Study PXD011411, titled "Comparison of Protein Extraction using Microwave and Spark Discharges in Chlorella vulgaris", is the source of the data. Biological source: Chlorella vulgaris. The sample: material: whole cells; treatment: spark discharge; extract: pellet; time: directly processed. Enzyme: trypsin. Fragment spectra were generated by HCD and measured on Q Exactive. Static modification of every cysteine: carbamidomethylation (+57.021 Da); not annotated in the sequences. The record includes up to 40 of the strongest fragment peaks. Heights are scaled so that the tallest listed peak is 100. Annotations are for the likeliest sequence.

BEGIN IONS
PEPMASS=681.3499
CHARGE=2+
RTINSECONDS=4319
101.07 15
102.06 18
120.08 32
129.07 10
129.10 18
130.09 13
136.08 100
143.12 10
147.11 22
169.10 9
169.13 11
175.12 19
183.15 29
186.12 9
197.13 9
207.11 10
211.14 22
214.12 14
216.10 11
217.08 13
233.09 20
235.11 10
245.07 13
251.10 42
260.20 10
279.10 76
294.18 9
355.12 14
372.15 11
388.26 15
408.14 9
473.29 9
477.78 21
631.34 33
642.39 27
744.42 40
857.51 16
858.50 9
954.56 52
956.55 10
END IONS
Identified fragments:
m/z 147.11: y1 +K
m/z 260.20: y2 +I
m/z 388.26: y4 +GA
m/z 631.34: y6 +NE
m/z 744.42: y7 +I
m/z 857.51: y8 +I
m/z 954.56: y9 +P
m/z 477.78: y9++
m/z 279.10: b2 +YD
m/z 408.14: b3 +E
m/z 129.10: y1-H2O
m/z 130.09: y1-NH3
m/z 251.10: a2
m/z 101.07: int. GA-CO
m/z 129.07: int. GA
m/z 183.15: int. PI-CO
m/z 211.14: int. PI
m/z 217.08: int. DE-CO
m/z 245.07: int. DE
m/z 372.15: int. NEGA
m/z 102.06: imm(E)
m/z 136.08: imm(Y)
Interpretation: YDEPIINEGAIK, 0.99
PTMs: none
Intensity explained: 71%
Cleavages seen: 8 of 11
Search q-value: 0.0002
Protein: PDZ domain-containing protein (D9Q98_004147, A0A9D4TRE5)